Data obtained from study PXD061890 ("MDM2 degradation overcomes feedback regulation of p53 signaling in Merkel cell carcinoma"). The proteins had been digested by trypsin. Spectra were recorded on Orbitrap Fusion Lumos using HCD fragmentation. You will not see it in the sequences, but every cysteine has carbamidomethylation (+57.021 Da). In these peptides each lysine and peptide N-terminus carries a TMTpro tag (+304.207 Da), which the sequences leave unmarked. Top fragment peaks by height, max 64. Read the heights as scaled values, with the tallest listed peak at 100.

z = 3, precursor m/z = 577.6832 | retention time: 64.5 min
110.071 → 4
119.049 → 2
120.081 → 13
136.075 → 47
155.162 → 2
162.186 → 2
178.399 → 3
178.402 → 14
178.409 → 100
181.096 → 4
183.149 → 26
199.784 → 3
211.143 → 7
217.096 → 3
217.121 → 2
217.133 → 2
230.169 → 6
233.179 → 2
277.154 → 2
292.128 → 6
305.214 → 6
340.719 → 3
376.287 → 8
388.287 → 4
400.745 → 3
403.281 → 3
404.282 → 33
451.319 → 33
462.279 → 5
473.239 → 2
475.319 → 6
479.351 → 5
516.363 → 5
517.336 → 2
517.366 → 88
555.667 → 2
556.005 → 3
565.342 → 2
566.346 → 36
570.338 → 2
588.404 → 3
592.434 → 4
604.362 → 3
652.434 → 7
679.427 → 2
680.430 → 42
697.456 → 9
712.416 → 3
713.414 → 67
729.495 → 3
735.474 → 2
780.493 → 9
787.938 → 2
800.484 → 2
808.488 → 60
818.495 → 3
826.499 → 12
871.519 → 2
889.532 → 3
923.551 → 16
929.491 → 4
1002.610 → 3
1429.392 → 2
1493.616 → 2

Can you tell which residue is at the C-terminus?
K, lysine.

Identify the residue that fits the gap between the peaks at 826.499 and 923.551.
The difference is 97.052, which corresponds to proline (P), residue mass 97.053.

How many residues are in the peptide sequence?
The peptide has 9 residues.

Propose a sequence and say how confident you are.
VLYQPLFDK
Confidence: high, 99%

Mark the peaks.
m/z 451.319: y1
m/z 566.346: y2
m/z 713.414: y3
m/z 826.499: y4
m/z 923.551: y5
m/z 462.279: y5++
m/z 404.282: b1
m/z 517.366: b2
m/z 680.430: b3
m/z 808.488: b4
m/z 376.287: a1
m/z 652.434: a3
m/z 780.493: a4
m/z 183.149: int(PL-CO)
m/z 211.143: int(PL)
m/z 277.154: int(LY)
m/z 292.128: int(YQ)
m/z 473.239: int(PLFD)
m/z 120.081: F immonium
m/z 136.075: Y immonium
m/z 305.214: tag ion

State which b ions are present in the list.
b1, b2, b3 and b4.